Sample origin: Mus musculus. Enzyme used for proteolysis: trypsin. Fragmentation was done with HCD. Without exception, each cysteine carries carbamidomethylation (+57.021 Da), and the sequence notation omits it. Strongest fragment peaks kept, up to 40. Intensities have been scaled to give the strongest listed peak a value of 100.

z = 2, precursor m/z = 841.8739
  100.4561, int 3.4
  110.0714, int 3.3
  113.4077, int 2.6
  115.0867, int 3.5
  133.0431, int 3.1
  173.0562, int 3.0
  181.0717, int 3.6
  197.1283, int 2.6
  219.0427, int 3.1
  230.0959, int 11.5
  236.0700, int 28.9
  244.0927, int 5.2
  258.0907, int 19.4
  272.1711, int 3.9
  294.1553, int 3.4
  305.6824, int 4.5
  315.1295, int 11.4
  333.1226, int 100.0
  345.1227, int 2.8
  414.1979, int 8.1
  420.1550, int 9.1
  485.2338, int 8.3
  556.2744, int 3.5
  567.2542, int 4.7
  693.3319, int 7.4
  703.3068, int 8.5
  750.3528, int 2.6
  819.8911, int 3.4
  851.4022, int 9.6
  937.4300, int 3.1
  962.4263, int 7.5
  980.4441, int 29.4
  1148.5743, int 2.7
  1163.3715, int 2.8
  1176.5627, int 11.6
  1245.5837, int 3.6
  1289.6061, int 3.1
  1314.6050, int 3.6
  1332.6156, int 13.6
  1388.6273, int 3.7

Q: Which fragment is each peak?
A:
mz,ion
236.0700,y2
333.1226,y3
420.1550,y4
703.3068,y7
173.0562,b1
244.0927,b2
315.1295,b3
414.1979,b4
485.2338,b5
556.2744,b6
693.3319,b7
750.3528,b8
851.4022,b9
980.4441,b10
1176.5627,b12
962.4263,b10-H2O
1245.5837,b13-H2O
1332.6156,b14-H2O
1148.5743,a12
197.1283,internal PV
230.0959,internal PC-CO
258.0907,internal PC
345.1227,internal SPC
110.0714,imm(H)
133.0431,imm(C(cam))

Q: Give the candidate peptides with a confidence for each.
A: {"[+43.0058]-EAAVAAHGTEPVSSPCG": "90%"}

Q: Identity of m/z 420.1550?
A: You are looking at y4 at m/z 420.1550, which corresponds to the last 4 residues (SPCG), charge 1+.